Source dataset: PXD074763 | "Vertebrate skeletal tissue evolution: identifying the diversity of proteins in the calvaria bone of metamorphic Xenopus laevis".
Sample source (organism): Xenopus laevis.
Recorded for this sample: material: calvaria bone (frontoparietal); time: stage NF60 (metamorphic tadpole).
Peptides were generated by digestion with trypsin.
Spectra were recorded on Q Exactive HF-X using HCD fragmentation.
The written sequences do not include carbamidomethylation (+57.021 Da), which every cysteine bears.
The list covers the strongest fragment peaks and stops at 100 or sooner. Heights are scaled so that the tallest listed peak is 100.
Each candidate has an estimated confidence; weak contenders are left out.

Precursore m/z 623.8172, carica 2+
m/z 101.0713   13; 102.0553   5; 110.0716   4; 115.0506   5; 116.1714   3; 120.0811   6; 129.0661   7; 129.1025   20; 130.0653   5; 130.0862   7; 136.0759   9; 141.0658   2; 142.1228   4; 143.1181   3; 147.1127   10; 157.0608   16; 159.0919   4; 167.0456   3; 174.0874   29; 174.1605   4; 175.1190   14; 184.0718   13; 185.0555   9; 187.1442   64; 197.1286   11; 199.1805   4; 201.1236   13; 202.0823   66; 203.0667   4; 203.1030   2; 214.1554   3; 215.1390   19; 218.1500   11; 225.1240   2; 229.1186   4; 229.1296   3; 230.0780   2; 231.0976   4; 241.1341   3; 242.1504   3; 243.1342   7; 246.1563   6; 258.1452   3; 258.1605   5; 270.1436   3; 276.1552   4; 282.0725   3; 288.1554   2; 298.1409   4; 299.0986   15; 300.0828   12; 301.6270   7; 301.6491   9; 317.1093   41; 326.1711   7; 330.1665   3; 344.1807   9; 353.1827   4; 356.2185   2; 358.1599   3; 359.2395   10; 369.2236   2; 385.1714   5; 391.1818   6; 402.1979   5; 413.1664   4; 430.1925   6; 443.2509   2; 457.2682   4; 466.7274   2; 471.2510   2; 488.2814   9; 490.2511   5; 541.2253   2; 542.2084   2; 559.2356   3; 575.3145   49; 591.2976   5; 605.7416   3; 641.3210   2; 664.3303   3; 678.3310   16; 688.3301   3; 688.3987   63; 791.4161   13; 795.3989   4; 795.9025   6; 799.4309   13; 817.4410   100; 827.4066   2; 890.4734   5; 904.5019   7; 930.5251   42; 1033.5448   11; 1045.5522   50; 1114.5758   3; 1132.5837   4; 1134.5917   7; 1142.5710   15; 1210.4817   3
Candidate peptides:
* NSDIELSEIAR	99%
PTMs: none
Calculated monoisotopic mass: 1245.6201 Da
Share of listed intensity explained: 59%
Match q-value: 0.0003
Measured neutral mass: 1245.620 Da
Order not fixed by the main ion series: none
Fragment annotation: 175.1190 [y1], 246.1563 [y2], 359.2395 [y3], 488.2814 [y4], 575.3145 [y5], 688.3987 [y6], 817.4410 [y7], 930.5251 [y8], 1045.5522 [y9], 1132.5837 [y10], 202.0823 [b2], 317.1093 [b3], 430.1925 [b4], 559.2356 [b5], 229.1296 [y2-NH3], 471.2510 [y4-NH3], 799.4309 [y7-H2O], 1114.5758 [y10-H2O], 184.0718 [b2-H2O], 185.0555 [b2-NH3], 299.0986 [b3-H2O], 300.0828 [b3-NH3], 413.1664 [b4-NH3], 541.2253 [b5-H2O], 542.2084 [b5-NH3], 174.0874 [a2], 402.1979 [a4], 201.1236 [internal LS], 203.0667 [internal SD], 225.1240 [internal IE-H2O], 229.1186 [internal DI], 243.1342 [internal IE], 330.1665 [internal ELS], 356.2185 [internal IEL], 358.1599 [internal DIE], 443.2509 [internal IELS], 102.0553 [imm(E)]
Probably mixed in: ITELLSTVDEK (2+), giving 147.1127 [y1], 215.1390 [b2], 276.1552 [y2], 344.1807 [b3], 391.1818 [y3], 457.2682 [b4], 490.2511 [y4], 591.2976 [y5], 678.3310 [y6], 791.4161 [y7], 904.5019 [y8], 1033.5448 [y9], 1134.5917 [y10]